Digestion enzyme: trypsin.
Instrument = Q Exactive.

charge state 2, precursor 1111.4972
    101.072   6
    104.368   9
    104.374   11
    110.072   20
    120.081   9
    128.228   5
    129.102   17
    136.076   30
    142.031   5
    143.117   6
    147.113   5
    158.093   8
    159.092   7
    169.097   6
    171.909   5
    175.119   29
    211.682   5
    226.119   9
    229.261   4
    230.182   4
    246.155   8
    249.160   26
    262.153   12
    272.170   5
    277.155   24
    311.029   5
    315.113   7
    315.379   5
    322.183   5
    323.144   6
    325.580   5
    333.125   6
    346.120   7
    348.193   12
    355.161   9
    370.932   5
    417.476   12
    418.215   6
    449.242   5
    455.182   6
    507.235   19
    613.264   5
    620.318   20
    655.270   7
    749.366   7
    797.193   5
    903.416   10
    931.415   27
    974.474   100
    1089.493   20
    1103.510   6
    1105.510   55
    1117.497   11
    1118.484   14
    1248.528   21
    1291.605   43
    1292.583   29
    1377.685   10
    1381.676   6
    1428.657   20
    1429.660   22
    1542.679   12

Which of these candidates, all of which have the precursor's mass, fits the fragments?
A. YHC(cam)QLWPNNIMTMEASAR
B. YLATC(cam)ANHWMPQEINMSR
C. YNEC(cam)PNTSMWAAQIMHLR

B - YLATC(cam)ANHWMPQEINMSR. b and y ion matches: 2 for A, 16 for B and 1 for C.

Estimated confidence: 99%
Labelled peaks: [(974.474, "y8"), (1105.510, "y9"), (1291.605, "y10"), (136.076, "imm. Y"), (175.119, "y1"), (931.415, "b8"), (249.160, "a2"), (277.155, "b2"), (1429.660, "y11 iso1"), (1248.528, "b10"), (620.318, "y5"), (110.072, "imm. H"), (1428.657, "y11"), (1089.493, "a9"), (507.235, "y4"), (262.153, "y2"), (348.193, "b3"), (1542.679, "y12"), (1117.497, "b9"), (903.416, "a8"), (355.161, "int. PQE"), (226.119, "int. PQ"), (158.093, "y1-NH3"), (159.092, "imm. W"), (315.113, "int. ATC(cam)-H2O"), (346.120, "int. C(cam)AN"), (749.366, "y6"), (101.072, "imm. Q"), (333.125, "int. ATC(cam)"), (449.242, "b4")]